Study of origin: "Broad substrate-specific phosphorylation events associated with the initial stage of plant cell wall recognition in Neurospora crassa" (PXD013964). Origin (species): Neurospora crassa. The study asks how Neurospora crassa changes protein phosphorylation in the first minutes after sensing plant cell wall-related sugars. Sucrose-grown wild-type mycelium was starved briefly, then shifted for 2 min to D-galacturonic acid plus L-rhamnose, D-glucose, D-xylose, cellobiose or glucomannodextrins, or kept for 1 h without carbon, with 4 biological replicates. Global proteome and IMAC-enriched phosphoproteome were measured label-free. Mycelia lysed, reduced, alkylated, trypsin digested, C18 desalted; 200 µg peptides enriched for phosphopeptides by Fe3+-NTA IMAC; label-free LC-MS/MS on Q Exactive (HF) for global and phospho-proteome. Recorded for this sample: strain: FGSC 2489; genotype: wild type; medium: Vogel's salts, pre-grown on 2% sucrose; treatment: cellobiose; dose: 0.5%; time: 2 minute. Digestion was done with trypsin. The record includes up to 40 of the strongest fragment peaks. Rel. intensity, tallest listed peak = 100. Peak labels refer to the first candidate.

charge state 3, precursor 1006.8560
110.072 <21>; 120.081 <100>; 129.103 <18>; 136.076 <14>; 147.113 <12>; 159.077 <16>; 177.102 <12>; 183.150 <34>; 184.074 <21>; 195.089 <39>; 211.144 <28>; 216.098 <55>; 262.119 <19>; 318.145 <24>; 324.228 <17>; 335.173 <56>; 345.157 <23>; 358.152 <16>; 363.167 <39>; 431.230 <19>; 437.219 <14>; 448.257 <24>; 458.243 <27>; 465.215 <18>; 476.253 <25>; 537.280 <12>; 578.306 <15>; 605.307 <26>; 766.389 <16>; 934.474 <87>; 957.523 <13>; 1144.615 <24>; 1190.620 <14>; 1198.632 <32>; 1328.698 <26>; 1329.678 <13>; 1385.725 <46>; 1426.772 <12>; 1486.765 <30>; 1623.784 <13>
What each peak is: immonium H 110.07 | immonium F 120.08 | immonium Y 136.08 | b2 159.08 | int. PI-CO 183.15 | int. PI 211.14 | b3 216.10 | int. GGF 262.12 | int. PIL 324.23 | a4 335.17 | b4-H2O 345.16 | b4 363.17 | a5 448.26 | b5-H2O 458.24 | b5 476.25 | y5 537.28 | b6-H2O 605.31 | y8 766.39 | y10 934.47 | y12 1144.62 | y24^2+ 1198.63 | y14 1328.70 | y15 1385.73 | y16 1486.77
Best match: TGGFLFPILSQSFHTGPSPIPASAAGAYGR(+14.02)
Probability correct: 35%
Precursor neutral mass: 3017.546 Da